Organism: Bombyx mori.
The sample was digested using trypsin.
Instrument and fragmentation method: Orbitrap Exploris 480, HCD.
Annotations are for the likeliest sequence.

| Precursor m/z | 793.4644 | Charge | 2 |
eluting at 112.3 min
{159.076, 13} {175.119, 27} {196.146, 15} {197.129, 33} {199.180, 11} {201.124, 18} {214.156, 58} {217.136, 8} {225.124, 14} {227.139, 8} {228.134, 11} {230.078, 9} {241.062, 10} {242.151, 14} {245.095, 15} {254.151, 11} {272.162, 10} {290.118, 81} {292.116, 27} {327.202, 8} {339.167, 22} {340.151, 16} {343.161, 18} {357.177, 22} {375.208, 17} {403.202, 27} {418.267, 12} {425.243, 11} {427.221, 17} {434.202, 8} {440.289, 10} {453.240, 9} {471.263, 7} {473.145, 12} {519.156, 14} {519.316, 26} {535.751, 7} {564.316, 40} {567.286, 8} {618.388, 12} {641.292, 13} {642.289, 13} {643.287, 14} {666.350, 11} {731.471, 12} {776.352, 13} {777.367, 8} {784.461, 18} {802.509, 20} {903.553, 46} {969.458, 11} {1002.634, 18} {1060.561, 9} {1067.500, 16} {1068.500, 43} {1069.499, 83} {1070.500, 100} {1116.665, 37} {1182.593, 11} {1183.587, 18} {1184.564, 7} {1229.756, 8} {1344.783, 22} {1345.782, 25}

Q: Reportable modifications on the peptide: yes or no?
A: No, none to report.

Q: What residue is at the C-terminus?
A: Lysine, written K.

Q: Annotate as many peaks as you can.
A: a(2) = 214.156 | y(9) = 903.553 | y(11) = 1116.665 | y(5) = 519.316 | y(13) isotope = 1345.782 | b(3)-H2O = 339.167 | b(3) = 357.177 | y(13) = 1344.783 | y(8) = 802.509 | DIN internal = 343.161 | parent-H2O++ = 784.461 | y(10) = 1002.634 | b(3)-NH3 = 340.151 | b(2) = 242.151 | b(2)-NH3 = 225.124 | y(7) = 731.471 | y(4) = 418.267 | y(6) = 618.388 | b(6)-NH3 = 666.350 | VTA-H2O internal = 254.151 | VTA internal = 272.162 | b(4)-NH3 = 453.240 | INV internal = 327.202 | y(12) = 1229.756 | b(5)-NH3 = 567.286

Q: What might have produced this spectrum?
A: QIDINVTALVTGTLK [0.99]